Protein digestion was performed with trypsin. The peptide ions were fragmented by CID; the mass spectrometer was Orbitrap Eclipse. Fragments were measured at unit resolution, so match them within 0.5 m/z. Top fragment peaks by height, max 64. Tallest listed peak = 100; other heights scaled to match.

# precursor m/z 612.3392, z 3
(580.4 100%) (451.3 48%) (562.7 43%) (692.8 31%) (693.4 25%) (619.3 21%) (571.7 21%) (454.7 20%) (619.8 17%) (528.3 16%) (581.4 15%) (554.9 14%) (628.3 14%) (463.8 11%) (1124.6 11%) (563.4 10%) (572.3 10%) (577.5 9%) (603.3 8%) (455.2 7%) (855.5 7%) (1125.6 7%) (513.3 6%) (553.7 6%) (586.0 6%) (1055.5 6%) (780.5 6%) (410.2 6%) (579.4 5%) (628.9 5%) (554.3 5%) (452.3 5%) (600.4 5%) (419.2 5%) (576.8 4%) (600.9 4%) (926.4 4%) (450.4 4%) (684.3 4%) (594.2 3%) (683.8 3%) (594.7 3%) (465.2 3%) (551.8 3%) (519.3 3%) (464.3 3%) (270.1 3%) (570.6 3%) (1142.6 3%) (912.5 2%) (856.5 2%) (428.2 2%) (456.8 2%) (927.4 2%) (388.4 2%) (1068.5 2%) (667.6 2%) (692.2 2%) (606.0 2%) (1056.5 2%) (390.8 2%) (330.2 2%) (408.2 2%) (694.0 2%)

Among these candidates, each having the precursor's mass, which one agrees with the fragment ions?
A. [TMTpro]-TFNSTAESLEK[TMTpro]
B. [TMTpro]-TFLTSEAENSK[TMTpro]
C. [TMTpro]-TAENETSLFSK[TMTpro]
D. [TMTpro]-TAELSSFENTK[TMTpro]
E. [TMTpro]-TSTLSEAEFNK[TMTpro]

(A)
Matched ions (b and y): 12 for A, 5 for B, 3 for C, 2 for D and 4 for E.

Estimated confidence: secure, 99%
Fragment matches: 419.2 (b5-H2O++), 428.2 (b5++), 451.3 (y1), 452.3 (y1 M+1), 463.8 (b6++), 519.3 (b7-H2O++), 528.3 (b7++), 562.7 (b8-H2O++), 571.7 (b8++), 580.4 (y2), 581.4 (y2 M+1), 619.3 (b9-H2O++), 628.3 (b9++), 683.8 (b10-H2O++), 692.8 (b10++), 693.4 (y3), 780.5 (y4), 855.5 (b5), 856.5 (b5 M+1), 926.4 (b6), 927.4 (b6 M+1), 1055.5 (b7), 1056.5 (b7 M+1), 1124.6 (b8-H2O), 1142.6 (b8)